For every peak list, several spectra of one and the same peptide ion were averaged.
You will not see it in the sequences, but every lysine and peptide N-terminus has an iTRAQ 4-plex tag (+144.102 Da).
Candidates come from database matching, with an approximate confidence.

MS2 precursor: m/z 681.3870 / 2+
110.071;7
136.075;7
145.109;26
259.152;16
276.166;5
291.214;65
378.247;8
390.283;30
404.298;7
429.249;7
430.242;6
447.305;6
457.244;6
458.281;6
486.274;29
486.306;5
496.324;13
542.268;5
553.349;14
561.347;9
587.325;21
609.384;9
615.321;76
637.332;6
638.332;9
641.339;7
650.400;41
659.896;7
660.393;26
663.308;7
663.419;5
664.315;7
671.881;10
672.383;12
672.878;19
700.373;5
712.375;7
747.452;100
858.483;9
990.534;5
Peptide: NINEPPYVK (prob. 0.99)
PTMs: only the fixed ones; Matched intensity: 74%; Bond coverage: 8 of 8
Peak labels:
110.071;7 ?
136.075;7 Y immonium
145.109;26 intact tag
259.152;16 b1
276.166;5 ?
291.214;65 y1
378.247;8 ?
390.283;30 y2
404.298;7 ?
429.249;7 ?
430.242;6 y6-NH3^2
447.305;6 ?
457.244;6 int. PPYV
458.281;6 a3
486.274;29 b3
486.306;5 ?
496.324;13 ?
542.268;5 ?
553.349;14 y3
561.347;9 ?
587.325;21 a4
609.384;9 ?
615.321;76 b4
637.332;6 ?
638.332;9 ?
641.339;7 ?
650.400;41 y4
659.896;7 ?
660.393;26 ?
663.308;7 ?
663.419;5 ?
664.315;7 ?
671.881;10 ?
672.383;12 parent-H2O^2
672.878;19 parent-NH3^2
700.373;5 ?
712.375;7 b5
747.452;100 y5
858.483;9 y6-H2O
990.534;5 y7

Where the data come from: The sample was taken from Plasmodium falciparum. Peptides were fragmented with HCD.